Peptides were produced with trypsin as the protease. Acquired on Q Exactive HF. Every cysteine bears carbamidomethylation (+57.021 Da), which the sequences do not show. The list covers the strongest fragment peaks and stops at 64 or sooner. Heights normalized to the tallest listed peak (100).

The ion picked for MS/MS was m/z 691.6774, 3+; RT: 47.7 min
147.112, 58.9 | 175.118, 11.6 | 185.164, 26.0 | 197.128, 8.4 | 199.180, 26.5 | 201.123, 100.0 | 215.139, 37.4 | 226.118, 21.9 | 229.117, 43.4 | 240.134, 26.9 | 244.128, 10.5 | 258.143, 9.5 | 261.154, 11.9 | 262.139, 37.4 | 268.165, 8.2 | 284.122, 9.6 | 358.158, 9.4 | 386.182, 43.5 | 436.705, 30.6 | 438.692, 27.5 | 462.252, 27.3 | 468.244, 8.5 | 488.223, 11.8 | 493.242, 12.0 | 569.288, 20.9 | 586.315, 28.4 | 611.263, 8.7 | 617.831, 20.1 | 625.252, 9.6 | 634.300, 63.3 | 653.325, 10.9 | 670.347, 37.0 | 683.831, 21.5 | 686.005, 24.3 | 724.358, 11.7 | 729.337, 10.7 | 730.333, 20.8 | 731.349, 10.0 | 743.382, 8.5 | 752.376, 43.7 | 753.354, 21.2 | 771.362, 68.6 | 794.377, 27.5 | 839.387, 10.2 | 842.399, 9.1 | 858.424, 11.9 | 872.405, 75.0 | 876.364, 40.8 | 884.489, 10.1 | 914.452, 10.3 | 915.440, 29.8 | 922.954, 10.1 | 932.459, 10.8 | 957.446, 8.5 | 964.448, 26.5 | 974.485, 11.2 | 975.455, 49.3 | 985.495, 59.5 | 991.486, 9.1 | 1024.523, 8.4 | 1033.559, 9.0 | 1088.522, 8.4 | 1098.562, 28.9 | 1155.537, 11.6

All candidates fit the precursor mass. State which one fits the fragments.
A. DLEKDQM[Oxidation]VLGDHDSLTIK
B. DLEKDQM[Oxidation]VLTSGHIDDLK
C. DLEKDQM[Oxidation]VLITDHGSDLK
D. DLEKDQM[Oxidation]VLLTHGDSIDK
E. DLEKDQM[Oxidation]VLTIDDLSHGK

D - DLEKDQM[Oxidation]VLLTHGDSIDK. Matched fragment ions of the b and y series: 15 for A, 15 for B, 20 for C, 22 for D and 17 for E.

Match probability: 0.99
Assigned peaks: y1 (147.112), int LT-18 (197.128), a2 (201.123), int LT (215.139), b2 (229.117), int EK-18 (240.134), y2-18 (244.128), int EK (258.143), y2 (262.139), b3 (358.158), y7^2+ (386.182), y8^2+ (436.705), b7^2+ (438.692), y4 (462.252), b4-18 (468.244), b8^2+ (488.223), y9^2+ (493.242), y6 (634.300), p-17^3+ (686.005), b6 (729.337), y7-18 (753.354), y7 (771.362), y14^2+ (794.377), y15^2+ (858.424), y8 (872.405), b7 (876.364), y16-17^2+ (914.452), y16^2+ (922.954), b8-18 (957.446), b8 (975.455), y9 (985.495), b9-64 (1024.523), b9 (1088.522), y10 (1098.562)